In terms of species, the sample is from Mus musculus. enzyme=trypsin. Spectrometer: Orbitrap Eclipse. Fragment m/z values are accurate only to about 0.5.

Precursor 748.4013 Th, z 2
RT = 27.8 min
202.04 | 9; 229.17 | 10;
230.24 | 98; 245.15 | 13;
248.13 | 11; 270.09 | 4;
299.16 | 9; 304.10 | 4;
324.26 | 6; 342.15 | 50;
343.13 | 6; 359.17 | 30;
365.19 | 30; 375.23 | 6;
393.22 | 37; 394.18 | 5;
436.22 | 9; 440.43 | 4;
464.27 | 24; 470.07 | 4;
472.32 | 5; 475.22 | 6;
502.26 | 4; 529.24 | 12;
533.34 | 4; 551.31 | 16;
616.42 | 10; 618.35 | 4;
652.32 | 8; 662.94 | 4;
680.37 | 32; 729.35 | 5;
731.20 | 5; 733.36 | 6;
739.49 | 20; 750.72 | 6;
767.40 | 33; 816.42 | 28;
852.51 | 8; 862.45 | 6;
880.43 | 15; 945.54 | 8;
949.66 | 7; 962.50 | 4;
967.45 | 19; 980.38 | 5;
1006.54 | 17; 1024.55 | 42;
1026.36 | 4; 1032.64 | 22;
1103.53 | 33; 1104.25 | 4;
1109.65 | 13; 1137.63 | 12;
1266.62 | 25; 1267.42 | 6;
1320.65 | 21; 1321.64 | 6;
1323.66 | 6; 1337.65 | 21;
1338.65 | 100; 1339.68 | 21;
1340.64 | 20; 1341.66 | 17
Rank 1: [TMT6plex]-YASESISGIPSR (0.99)
Modifications: a TMT 6/10/11-plex tag on the N-terminus
Calculated monoisotopic mass: 1494.7881 Da
Precursor mass error: -0.0 ppm
Cleavages seen: 10 of 11
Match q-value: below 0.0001
Organism: Mus musculus
Measured neutral mass: 1494.788 Da
Order not fixed by the main ion series: P10-S11
Assignments: 359.17 [y3], 472.32 [y4], 529.24 [y5], 616.42 [y6], 729.35 [y7], 816.42 [y8], 945.54 [y9], 1032.64 [y10], 1103.53 [y11], 393.22 [b1], 464.27 [b2], 551.31 [b3], 680.37 [b4], 767.40 [b5], 880.43 [b6], 967.45 [b7], 1024.55 [b8], 1137.63 [b9], 1321.64 [b11], 245.15 [y2-NH3], 342.15 [y3-NH3], 533.34 [b3-H2O], 862.45 [b6-H2O], 1006.54 [b8-H2O], 365.19 [a1], 436.22 [a2], 652.32 [a4], 739.49 [parent-H2O++], 394.18 [b1 iso1]